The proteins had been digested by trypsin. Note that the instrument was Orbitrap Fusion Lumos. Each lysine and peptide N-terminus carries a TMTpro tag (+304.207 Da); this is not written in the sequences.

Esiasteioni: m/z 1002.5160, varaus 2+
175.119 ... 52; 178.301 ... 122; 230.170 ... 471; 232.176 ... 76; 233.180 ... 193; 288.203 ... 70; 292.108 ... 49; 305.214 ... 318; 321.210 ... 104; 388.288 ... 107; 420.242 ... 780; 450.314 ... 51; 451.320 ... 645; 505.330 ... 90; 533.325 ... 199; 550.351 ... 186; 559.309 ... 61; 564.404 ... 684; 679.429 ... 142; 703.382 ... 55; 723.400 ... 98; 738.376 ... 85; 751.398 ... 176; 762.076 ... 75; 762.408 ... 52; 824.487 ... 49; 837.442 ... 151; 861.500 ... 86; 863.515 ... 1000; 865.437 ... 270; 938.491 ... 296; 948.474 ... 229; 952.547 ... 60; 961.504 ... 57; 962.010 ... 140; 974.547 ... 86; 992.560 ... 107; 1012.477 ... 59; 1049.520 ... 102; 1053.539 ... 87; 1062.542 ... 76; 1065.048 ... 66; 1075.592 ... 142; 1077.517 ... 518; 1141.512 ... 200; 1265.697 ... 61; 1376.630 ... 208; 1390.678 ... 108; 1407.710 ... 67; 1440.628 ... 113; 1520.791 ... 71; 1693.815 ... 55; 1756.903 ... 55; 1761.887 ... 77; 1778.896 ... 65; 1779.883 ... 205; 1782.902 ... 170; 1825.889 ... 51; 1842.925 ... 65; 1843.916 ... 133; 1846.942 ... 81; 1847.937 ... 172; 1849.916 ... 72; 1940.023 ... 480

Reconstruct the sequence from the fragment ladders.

The precursor at m/z 1002.5160 with charge 2+ has a neutral mass of 2003.017 Da.

y series, C-terminal end first, starting from the mass of water plus a proton (19.018):
y1 451.320: +432.302 = K(+304.21)
y2 564.404: +113.084 = L/I
y3 679.429: +115.025 = D
y5 863.515: +184.086 = a gap that could be P + S
y6 992.560: +129.045 = E
How far from the last y ion to MH+? 1011.46 = residues left unassigned

From a start of one proton (1.007), the b ions read from the N-terminal end:
b1 420.242: +419.235 = D with the terminal +304.21
b2 533.325: +113.083 = L/I
b? 751.398: +218.073 = a gap that could be A + M(+15.99), or M + S
b? 865.437: +114.039 = N
b? 1012.477: +147.040 = M(+15.99)
b? 1141.512: +129.035 = E
b? 1440.628: +299.116 = residues left unassigned
What remains between the final b ion and the whole peptide (MH+, less water)? 545.39 = a gap that could be K(+304.21) + L/I

Result: DL<218.073>NM(+15.99)E<184.086>DLK, incomplete where a mass is shown. Mass does not tell L from I, so L stands for either.

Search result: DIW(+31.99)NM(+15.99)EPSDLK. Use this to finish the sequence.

Gap 218.073 -> W(+31.99) (218.069)
Gap 184.086 -> PS (184.085)
Total: 2003.017 Da calculated, 2003.017 Da from the precursor.

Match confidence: 90%
Assignments:
y1: 451.32
y2: 564.40
y3: 679.43
y5: 863.52
y6: 992.56
b1: 420.24
b2: 533.33
b3: 751.40
b4: 865.44
b5: 1012.48
b6: 1141.51
b9: 1440.63
y6-H2O: 974.55
y7-CH4SO: 1075.59
y9-CH4SO: 1407.71
y10-CH4SO: 1520.79
b5-CH4SO: 948.47
b6-CH4SO: 1077.52
b9-CH4SO: 1376.63
a2: 505.33
a3: 723.40
a4: 837.44
intact tag: 305.21